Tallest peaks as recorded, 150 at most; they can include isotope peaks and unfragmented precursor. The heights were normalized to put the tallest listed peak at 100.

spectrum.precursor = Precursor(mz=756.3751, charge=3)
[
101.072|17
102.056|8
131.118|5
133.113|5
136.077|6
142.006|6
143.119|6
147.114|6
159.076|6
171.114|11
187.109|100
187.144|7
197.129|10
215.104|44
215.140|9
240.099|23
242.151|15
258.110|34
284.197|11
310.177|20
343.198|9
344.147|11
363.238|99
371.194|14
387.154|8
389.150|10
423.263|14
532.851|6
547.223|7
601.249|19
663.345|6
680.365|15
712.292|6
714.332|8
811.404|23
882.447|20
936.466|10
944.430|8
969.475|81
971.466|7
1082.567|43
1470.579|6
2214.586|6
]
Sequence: DVEQELETLQLSAMQEIYK
Match confidence: 99%
Mods: none
Calculated mass: 2266.1039 Da
Precursor error: -0.2 ppm
Share of listed intensity explained: 76%
Backbone bonds with an ion: 13 of 18
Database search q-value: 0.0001
Source protein: Uncharacterized protein YqzD (yqzD, O32022)
Precursor neutral mass: 2266.103 Da
Labelled peaks:
187.11  a2
969.48  y8
215.10  b2
1082.57  y9
258.11  internal EQ
811.40  y6
240.10  internal EQ-H2O
882.45  y7
310.18  y2
601.25  b5
101.07  immonium Q
242.15  internal LQ
680.37  y5
423.26  y3
371.19  internal QEL
344.15  b3
389.15  internal MQE
197.13  internal TL-H2O
343.20  internal TLQ
215.14  internal TL
714.33  b6
102.06  immonium E
387.15  internal EQE
944.43  b8
187.14  internal TL-CO
136.08  immonium Y
147.11  y1
663.35  y5-NH3
159.08  internal SA

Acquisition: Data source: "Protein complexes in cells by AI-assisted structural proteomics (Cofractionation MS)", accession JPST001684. This one is from Bacillus subtilis subsp. subtilis str. 168. The sample: strain: 168. Proteolysis was carried out with trypsin. The spectra were recorded on Q Exactive.